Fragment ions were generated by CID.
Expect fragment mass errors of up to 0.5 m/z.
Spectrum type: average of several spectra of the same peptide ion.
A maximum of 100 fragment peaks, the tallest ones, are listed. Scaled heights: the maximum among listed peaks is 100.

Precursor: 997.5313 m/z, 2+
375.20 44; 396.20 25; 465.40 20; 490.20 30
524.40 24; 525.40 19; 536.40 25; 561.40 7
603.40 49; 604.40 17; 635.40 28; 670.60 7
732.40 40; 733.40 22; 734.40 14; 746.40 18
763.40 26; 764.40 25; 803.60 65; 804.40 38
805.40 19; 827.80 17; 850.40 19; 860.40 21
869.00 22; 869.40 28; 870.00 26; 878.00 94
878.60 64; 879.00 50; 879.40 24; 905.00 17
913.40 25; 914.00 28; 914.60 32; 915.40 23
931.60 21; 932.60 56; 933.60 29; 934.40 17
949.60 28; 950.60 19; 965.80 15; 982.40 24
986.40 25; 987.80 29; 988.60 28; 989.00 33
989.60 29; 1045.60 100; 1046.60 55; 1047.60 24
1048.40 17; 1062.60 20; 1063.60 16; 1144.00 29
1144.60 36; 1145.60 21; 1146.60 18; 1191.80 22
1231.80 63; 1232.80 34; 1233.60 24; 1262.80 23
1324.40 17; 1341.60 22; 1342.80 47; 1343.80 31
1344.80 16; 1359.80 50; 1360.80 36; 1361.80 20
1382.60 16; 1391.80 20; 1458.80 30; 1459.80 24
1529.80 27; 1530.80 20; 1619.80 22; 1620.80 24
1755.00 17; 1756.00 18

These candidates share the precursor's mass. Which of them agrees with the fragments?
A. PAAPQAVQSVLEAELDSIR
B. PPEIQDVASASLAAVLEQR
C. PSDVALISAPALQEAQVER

It's A: PAAPQAVQSVLEAELDSIR.

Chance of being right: 0.99
Annotated peaks: y3 (375.20); b5 (465.40); y4 (490.20); b6 (536.40); y5 (603.40); y5 M+1 (604.40); b7 (635.40); y6 (732.40); y6 M+1 (733.40); b8-NH3 (746.40); b8 (763.40); y7 (803.60); y7 M+1 (804.40); b9 (850.40); y16++ (878.00); b10-H2O (931.60); y8 (932.60); y8 M+1 (933.60); b10 (949.60); b10 M+1 (950.60); parent-H2O++ (989.00); y9 (1045.60); y9 M+1 (1046.60); b11 (1062.60); b11 M+1 (1063.60); y10 (1144.60); y10 M+1 (1145.60); b12 (1191.80); y11 (1231.80); y11 M+1 (1232.80); b13 (1262.80); y12 (1359.80); y12 M+1 (1360.80); b14 (1391.80); y13 (1458.80); y13 M+1 (1459.80); y14 (1529.80); y14 M+1 (1530.80); b16 (1619.80); b16 M+1 (1620.80); y16 (1755.00); y16 M+1 (1756.00)